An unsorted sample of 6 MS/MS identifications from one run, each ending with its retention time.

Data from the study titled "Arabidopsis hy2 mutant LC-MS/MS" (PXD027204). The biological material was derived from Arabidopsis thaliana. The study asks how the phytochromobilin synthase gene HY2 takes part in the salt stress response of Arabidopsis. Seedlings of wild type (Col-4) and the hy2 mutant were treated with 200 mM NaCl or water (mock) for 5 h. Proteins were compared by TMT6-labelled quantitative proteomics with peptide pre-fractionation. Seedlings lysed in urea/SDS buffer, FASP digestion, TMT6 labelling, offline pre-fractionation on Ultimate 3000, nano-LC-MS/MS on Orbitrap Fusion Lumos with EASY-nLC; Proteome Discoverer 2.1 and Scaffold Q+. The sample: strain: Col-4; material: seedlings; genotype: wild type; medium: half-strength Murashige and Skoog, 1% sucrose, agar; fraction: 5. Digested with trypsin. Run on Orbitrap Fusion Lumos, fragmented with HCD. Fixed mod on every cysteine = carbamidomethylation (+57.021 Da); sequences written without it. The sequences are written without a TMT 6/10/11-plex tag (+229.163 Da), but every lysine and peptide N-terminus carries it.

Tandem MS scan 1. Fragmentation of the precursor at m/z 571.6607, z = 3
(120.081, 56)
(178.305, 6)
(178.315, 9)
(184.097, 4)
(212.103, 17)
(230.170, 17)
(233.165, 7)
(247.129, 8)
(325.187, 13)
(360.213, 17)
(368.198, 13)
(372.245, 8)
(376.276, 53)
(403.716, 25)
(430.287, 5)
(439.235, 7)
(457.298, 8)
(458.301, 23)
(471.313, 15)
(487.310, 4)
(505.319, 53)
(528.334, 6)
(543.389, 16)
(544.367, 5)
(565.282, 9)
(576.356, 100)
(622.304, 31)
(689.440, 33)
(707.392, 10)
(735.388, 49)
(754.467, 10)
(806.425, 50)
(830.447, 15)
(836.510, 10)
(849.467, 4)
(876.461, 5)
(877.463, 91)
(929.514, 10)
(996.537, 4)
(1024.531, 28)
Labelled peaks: 376.276: y1, 505.319: y2, 576.356: y3, 689.440: y4, 836.510: y5, 565.282: b3, 622.304: b4, 735.388: b5, 806.425: b6, 877.463: b7, 1024.531: b8, 487.310: y2-H2O, 707.392: a5, 849.467: a7, 996.537: a8, 120.081: imm(F), 230.170: cleaved tag
Best hit: GYDGLAAFLAEK
Match probability: 0.99
Retention time: 98.7 min

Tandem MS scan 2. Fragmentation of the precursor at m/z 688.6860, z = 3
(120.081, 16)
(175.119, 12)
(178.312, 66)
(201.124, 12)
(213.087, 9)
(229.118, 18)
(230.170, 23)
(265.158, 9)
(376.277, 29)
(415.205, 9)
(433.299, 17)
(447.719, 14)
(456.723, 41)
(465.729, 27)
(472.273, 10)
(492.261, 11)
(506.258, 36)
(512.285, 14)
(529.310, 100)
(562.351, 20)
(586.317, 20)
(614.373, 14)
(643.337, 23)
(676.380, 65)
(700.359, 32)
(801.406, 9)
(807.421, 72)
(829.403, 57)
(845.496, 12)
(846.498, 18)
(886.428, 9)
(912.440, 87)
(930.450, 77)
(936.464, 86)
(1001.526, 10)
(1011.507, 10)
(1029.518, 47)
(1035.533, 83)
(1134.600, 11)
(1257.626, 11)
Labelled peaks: 175.119: y1, 529.310: y5, 265.158: y5^2+, 676.380: y6, 807.421: y7, 936.464: y8, 1035.533: y9, 1134.600: y10, 472.273: b2, 586.317: b4, 643.337: b5, 700.359: b6, 829.403: b7, 930.450: b8, 1029.518: b9, 1257.626: b11, 512.285: y5-NH3, 912.440: b8-H2O, 1011.507: b9-H2O, 801.406: a7, 1001.526: a9, 201.124: TV internal, 229.118: VE internal, 120.081: imm(F), 230.170: cleaved tag
Best hit: NQGGGGETVVEMFPSGLR
Match probability: 0.99
Retention time: 85.1 min

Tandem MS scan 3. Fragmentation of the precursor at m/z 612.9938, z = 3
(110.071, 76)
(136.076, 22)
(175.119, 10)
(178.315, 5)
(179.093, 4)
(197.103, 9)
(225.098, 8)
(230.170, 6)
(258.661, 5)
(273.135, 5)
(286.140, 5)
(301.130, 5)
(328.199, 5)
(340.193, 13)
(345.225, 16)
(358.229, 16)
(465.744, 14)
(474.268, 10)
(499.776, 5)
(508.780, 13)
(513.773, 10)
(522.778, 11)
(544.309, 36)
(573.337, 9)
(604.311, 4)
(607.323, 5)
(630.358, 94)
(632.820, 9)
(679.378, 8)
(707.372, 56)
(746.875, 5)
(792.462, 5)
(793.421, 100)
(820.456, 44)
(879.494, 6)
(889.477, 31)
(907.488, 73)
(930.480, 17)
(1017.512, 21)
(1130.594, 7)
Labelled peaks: 175.119: y1, 345.225: y3, 474.268: y4, 573.337: y5, 630.358: y6, 793.421: y7, 930.480: y8, 465.744: y8^2+, 1017.512: y9, 1130.594: y10, 358.229: b1, 544.309: b2, 707.372: b3, 820.456: b4, 907.488: b5, 522.778: b6^2+, 604.311: b7^2+, 632.820: b8^2+, 746.875: b10^2+, 328.199: y3-NH3, 889.477: b5-H2O, 513.773: b6-H2O^2+, 679.378: a3, 792.462: a4, 879.494: a5, 607.323: precursor-NH3^3+, 197.103: SH-CO internal, 225.098: SH internal, 273.135: HY-CO internal, 286.140: GVE internal, 301.130: HY internal, 110.071: imm(H), 136.076: imm(Y), 230.170: cleaved tag
Best hit: QWYLSHYGVELGR
Match probability: 0.99
Retention time: 81.3 min

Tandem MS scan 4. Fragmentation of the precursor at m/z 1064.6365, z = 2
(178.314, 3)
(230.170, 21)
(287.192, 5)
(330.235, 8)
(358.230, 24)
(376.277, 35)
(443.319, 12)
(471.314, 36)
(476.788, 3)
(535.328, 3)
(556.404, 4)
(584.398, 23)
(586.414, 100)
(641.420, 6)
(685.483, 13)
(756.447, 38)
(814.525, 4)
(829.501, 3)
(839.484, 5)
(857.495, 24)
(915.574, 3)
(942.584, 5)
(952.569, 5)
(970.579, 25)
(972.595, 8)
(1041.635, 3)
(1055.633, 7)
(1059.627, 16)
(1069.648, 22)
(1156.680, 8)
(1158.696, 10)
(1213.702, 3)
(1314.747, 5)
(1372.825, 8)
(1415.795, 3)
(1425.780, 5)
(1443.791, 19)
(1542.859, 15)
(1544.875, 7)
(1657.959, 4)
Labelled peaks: 376.277: y1, 586.414: y3, 685.483: y4, 814.525: y5, 915.574: y6, 972.595: y7, 1059.627: y8, 1158.696: y9, 1372.825: y11, 1544.875: y13, 1657.959: y14, 287.192: b1, 358.230: b2, 471.314: b3, 584.398: b4, 641.420: b5, 756.447: b6, 857.495: b7, 970.579: b8, 1069.648: b9, 1156.680: b10, 1213.702: b11, 1314.747: b12, 1443.791: b13, 1542.859: b14, 839.484: b7-H2O, 952.569: b8-H2O, 1425.780: b13-H2O, 330.235: a2, 443.319: a3, 556.404: a4, 829.501: a7, 942.584: a8, 1415.795: a13, 1055.633: precursor-H2O^2+, 230.170: cleaved tag
Best hit: GAIIGDTIVSGTEVPIK
Match probability: 0.99
Retention time: 88.1 min

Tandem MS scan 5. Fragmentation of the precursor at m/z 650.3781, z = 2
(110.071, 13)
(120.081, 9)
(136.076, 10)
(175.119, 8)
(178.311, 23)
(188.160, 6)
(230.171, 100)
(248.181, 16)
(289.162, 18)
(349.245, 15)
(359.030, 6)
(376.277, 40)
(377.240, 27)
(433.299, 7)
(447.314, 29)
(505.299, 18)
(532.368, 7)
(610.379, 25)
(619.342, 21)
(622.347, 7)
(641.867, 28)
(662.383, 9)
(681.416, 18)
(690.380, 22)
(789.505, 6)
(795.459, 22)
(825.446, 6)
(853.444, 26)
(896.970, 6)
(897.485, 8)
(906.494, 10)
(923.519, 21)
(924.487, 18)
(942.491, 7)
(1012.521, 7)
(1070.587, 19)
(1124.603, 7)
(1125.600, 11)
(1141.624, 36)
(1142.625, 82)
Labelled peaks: 376.277: y1, 447.314: y2, 610.379: y3, 681.416: y4, 795.459: y5, 923.519: y6, 377.240: b1, 505.299: b2, 619.342: b3, 690.380: b4, 853.444: b5, 924.487: b6, 906.494: y6-NH3, 349.245: a1, 662.383: a4, 825.446: a5, 641.867: precursor-NH3^2+, 120.081: imm(F), 136.076: imm(Y), 230.171: cleaved tag
Best hit: FQNAYAK
Match probability: 0.99
Retention time: 45.2 min

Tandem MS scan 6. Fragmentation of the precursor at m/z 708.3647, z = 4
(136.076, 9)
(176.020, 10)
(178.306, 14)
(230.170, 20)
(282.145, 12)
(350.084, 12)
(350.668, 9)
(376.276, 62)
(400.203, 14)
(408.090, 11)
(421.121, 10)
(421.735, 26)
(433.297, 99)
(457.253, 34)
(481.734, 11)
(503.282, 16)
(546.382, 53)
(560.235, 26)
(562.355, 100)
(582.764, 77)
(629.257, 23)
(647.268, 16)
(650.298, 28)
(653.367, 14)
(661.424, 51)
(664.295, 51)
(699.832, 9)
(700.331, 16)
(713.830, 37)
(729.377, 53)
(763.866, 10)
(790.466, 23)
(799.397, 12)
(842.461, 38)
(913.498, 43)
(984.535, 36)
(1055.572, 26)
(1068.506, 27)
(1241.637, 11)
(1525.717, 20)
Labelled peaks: 376.276: y1, 433.297: y2, 546.382: y3, 653.367: y10^2+, 700.331: b4, 350.668: b4^2+, 799.397: b5, 400.203: b5^2+, 481.734: b6^2+, 582.764: b8^2+, 664.295: b9^2+, 713.830: b10^2+, 1525.717: b11, 282.145: PPS internal, 560.235: PPSYD internal, 647.268: PPSYDS internal, 136.076: imm(Y), 230.170: cleaved tag
Best hit: MDSHVYSDYVVPPSYDSLLGK
Match probability: 0.99
Retention time: 92.5 min